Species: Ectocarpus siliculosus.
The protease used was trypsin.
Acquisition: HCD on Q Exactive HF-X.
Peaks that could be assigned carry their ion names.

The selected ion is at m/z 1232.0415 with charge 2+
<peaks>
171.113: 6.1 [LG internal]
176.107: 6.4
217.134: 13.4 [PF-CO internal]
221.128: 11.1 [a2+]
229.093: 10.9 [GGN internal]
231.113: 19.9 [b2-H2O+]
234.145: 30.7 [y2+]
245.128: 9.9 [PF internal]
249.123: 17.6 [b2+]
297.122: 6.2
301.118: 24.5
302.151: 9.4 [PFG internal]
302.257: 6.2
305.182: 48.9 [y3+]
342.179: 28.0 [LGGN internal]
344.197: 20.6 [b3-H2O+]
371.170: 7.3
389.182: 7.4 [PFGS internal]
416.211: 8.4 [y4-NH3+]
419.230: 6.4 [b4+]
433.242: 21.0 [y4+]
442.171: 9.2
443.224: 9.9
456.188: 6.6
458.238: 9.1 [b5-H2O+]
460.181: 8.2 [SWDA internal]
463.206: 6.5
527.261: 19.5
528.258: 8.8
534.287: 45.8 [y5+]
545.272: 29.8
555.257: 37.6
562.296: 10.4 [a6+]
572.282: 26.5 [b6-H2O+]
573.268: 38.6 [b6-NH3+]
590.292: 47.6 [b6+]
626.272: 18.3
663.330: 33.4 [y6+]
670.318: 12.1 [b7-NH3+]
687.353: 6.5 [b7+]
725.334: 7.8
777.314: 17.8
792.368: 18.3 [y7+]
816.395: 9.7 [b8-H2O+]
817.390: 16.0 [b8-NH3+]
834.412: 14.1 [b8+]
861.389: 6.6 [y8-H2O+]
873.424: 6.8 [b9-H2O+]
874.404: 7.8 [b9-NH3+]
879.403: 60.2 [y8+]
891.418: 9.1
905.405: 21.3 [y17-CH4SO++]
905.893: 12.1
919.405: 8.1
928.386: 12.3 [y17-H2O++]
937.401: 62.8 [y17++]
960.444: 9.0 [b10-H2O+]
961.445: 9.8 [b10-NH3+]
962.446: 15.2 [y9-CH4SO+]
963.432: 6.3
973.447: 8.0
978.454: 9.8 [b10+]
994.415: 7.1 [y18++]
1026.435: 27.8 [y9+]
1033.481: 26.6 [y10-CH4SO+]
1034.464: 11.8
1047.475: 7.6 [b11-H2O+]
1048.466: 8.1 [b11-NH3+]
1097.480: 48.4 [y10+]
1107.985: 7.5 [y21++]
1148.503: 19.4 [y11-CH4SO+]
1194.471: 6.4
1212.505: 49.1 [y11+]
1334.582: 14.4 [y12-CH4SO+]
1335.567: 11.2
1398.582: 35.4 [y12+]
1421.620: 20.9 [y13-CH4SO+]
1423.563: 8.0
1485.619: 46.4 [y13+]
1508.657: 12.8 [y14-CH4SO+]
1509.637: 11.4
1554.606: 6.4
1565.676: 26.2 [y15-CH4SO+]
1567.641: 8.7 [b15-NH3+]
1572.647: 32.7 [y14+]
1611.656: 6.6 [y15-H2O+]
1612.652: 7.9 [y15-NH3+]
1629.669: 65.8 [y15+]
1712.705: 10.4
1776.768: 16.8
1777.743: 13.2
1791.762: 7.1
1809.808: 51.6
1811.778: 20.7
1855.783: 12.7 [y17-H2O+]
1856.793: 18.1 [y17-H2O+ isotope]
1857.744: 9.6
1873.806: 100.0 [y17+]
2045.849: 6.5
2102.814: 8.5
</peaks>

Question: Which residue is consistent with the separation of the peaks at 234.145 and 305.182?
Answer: Here the gap is 71.037, a match for alanine (A) with its residue mass of 71.037.

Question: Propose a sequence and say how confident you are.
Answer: FTLGGNPFGSSWDAM[+15.9949]SEETQASK
Assignment confidence: almost certain, 99%

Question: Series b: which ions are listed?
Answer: b2, b4, b6, b7, b8 and b10.

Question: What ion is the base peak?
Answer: The ion at m/z 1873.806 is y17+, corresponding to the last 17 residues (PFGSSWDAMSEETQASK), charge 1+.